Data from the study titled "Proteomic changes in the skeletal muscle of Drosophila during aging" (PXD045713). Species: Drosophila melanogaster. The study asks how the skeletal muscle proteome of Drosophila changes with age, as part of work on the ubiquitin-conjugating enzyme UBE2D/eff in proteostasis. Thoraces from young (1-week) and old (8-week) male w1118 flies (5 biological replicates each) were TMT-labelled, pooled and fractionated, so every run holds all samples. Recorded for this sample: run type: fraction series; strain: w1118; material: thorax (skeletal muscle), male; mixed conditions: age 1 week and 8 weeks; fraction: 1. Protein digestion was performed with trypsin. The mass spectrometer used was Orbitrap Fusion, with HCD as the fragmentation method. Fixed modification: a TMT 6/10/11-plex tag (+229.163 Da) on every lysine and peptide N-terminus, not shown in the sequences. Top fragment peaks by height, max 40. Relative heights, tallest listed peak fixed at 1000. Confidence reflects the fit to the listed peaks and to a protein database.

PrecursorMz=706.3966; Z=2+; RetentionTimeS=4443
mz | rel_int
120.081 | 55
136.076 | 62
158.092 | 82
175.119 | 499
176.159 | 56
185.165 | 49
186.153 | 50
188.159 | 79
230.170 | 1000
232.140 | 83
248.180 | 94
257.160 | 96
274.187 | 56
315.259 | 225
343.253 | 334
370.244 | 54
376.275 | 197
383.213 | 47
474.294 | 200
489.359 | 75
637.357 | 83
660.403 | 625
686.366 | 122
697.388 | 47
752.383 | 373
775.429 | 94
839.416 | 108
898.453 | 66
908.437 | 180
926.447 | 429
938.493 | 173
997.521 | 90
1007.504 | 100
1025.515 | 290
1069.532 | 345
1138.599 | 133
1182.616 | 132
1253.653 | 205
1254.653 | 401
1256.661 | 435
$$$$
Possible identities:
#1 LMYDSSVIVR [firm]
Modified residues: only the fixed ones; Formula: C60[13C]4H107N14[15N]O18S; Calculated mass: 1410.7744 Da; Precursor error: +3.0 ppm; Backbone bonds with an ion: 9 of 9; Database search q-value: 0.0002; Organism: Drosophila melanogaster
Ions assigned: 175.119 (y1) | 274.187 (y2) | 660.403 (y6) | 775.429 (y7) | 938.493 (y8) | 1069.532 (y9) | 343.253 (b1) | 474.294 (b2) | 637.357 (b3) | 752.383 (b4) | 839.416 (b5) | 926.447 (b6) | 1025.515 (b7) | 1138.599 (b8) | 158.092 (y1-NH3) | 257.160 (y2-NH3) | 370.244 (y3-NH3) | 908.437 (b6-H2O) | 1007.504 (b7-H2O) | 315.259 (a1) | 898.453 (a6) | 997.521 (a7) | 697.388 (parent-H2O(2+)) | 136.076 (immonium Y) | 230.170 (whole tag)